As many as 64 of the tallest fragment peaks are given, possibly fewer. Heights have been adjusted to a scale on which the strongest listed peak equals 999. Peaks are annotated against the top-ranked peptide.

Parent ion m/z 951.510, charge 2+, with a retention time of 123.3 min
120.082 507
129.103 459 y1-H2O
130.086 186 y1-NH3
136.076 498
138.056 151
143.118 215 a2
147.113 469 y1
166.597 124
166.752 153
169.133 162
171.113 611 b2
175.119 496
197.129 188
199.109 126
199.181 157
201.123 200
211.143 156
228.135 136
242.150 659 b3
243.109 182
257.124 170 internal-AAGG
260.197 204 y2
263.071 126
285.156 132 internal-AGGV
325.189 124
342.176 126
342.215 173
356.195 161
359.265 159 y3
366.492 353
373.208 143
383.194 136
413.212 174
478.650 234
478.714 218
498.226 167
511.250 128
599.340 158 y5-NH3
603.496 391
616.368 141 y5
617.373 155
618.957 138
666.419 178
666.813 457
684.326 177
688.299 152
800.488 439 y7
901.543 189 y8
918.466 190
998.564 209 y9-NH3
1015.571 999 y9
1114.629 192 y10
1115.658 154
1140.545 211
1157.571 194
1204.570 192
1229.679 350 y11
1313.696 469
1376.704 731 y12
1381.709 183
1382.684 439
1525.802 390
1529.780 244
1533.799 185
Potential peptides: {"GIAAGGVM[Oxidation]DVNTALQEVLK": "secure, 99%"}
Formula: C81H140N22O28S
Calculated mass: 1900.9928 Da
Matched intensity: 40%
Bond coverage: 12 of 18
Species: Homo sapiens
Order taken from the database: G1-I2, A4-V7, A13-L14, Q15-E16

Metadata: organism=Homo sapiens. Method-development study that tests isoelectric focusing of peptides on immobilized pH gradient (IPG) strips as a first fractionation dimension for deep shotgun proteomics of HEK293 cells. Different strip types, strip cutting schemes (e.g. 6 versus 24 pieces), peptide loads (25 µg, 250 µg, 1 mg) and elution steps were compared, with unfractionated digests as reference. Sample details: run type: fraction series; strain: HEK293; material: cells; dose: 25 µg peptide; fraction: 02. Note that fragmentation was by HCD.